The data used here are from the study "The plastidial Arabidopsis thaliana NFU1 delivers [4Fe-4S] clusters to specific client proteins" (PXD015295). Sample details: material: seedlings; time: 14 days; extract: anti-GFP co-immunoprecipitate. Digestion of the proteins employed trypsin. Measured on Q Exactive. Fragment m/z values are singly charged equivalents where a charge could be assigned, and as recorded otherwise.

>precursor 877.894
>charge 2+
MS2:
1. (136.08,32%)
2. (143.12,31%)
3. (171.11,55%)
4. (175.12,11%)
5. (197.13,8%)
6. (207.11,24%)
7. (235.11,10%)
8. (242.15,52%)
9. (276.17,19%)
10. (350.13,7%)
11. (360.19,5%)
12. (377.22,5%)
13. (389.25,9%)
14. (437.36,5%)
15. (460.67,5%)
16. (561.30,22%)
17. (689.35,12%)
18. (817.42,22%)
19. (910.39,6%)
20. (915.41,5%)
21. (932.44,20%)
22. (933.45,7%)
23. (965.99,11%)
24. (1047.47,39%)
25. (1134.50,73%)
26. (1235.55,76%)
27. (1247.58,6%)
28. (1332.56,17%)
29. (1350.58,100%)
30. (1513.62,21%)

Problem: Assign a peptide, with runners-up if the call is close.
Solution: GLAYDTSDDQQD(cam)ITR - highly likely, 90%

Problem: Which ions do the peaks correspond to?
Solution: 175.12 [y1] | 276.17 [y2] | 389.25 [y3] | 561.30 [y4] | 689.35 [y5] | 817.42 [y6] | 932.44 [y7] | 1047.47 [y8] | 1134.50 [y9] | 1235.55 [y10] | 1350.58 [y11] | 1513.62 [y12] | 171.11 [b2] | 242.15 [b3] | 915.41 [y7-NH3] | 1332.56 [y11-H2O] | 143.12 [a2] | 207.11 [internal-AY-CO] | 235.11 [internal-AY] | 350.13 [internal-AYD] | 136.08 [Imm-Y]